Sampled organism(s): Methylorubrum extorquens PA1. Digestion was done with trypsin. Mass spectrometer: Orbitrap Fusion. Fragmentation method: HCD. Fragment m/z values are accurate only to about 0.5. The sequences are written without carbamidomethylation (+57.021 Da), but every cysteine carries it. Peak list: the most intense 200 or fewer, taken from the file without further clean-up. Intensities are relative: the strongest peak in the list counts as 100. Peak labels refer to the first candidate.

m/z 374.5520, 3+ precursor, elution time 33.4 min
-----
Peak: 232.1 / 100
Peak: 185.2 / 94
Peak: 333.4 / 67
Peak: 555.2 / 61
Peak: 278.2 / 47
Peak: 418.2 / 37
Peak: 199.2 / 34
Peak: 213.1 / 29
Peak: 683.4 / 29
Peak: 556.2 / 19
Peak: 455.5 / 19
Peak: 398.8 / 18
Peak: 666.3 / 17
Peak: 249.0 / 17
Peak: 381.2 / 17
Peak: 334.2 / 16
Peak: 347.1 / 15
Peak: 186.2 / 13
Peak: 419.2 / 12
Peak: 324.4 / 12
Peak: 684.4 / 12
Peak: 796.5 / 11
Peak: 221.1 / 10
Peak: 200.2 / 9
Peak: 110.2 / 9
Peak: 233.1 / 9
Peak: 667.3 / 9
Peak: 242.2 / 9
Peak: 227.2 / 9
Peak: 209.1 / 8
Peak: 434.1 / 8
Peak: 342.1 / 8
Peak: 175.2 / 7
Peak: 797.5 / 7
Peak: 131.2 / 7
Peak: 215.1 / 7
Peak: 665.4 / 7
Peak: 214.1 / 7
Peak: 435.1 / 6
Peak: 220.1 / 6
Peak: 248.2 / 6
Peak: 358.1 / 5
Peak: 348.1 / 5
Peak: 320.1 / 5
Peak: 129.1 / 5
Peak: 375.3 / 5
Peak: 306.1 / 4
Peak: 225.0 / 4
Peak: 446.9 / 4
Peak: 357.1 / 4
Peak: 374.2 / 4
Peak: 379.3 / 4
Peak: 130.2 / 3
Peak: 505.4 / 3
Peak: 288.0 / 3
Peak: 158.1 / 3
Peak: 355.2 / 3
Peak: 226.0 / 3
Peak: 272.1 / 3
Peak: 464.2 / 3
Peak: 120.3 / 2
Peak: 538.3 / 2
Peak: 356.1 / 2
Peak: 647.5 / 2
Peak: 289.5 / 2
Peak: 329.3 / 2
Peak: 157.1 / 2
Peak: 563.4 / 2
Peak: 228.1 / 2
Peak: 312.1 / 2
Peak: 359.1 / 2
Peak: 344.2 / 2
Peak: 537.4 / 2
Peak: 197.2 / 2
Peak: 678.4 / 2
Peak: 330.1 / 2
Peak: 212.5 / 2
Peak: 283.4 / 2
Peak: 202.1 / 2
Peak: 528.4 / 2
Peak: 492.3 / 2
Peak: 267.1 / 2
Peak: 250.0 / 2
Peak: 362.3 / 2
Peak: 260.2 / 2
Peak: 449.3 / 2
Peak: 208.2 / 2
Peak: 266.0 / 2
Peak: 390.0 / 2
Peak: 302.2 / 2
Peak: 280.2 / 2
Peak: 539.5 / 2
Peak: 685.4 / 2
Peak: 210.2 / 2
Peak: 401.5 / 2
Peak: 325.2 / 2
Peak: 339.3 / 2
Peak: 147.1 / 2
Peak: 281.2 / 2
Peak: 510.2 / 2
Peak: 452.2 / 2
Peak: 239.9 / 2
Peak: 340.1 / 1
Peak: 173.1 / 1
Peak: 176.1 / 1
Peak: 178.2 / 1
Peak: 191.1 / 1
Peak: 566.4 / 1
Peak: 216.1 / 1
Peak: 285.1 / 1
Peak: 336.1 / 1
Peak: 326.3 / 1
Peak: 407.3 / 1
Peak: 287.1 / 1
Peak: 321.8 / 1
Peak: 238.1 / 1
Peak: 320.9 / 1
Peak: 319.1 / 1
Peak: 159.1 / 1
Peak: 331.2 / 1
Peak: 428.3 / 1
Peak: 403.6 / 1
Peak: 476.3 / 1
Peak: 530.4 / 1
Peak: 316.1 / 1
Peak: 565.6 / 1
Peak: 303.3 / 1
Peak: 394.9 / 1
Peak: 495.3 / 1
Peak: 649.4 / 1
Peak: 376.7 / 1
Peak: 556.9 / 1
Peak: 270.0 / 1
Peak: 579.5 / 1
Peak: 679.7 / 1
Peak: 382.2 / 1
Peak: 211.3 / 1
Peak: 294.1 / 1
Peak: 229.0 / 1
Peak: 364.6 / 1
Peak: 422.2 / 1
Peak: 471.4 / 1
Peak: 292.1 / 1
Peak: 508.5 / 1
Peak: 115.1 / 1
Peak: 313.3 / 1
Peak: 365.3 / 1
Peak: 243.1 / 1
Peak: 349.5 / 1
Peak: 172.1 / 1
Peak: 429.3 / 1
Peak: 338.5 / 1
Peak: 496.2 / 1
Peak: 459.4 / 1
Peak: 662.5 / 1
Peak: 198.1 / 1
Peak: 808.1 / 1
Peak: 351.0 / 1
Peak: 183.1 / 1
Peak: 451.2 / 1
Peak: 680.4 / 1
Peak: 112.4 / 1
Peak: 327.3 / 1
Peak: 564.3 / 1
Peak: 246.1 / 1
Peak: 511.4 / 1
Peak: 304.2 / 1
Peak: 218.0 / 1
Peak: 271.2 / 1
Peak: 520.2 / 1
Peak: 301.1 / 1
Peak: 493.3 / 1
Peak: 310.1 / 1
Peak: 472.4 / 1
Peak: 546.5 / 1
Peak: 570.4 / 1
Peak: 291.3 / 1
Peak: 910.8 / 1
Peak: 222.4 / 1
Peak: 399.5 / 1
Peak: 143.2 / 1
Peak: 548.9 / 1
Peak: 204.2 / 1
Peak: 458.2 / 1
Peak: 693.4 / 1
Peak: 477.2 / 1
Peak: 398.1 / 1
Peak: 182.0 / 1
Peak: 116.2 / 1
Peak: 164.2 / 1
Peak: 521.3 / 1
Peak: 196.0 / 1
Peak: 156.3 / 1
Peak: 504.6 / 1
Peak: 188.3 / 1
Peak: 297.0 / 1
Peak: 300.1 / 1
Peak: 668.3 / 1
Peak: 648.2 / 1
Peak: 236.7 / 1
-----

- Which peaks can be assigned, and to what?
  y(1) 175.2 | y(2) 232.1 | y(3) 347.1 | y(4) 418.2 | y(5) 555.2 | y(5) 2+ 278.2 | y(6) 683.4 | y(6) 2+ 342.1 | y(7) 796.5 | y(7) 2+ 398.8 | y(8) 2+ 455.5 | b(2) 213.1 | y(1)-H2O 157.1 | y(1)-NH3 158.1 | y(2)-NH3 215.1 | y(6)-NH3 666.3 | a(2) 185.2 | H immonium 110.2 | y(4) M+1 419.2 | y(5) M+1 556.2 | y(6)-NH3 M+1 667.3 | y(6) M+1 684.4 | y(7) M+1 797.5

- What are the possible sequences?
  LVLLQHADGR (very strong, 99%)

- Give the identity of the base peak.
  You are looking at y(2) at m/z 232.1, which corresponds to the last 2 residues (GR), charge 1+.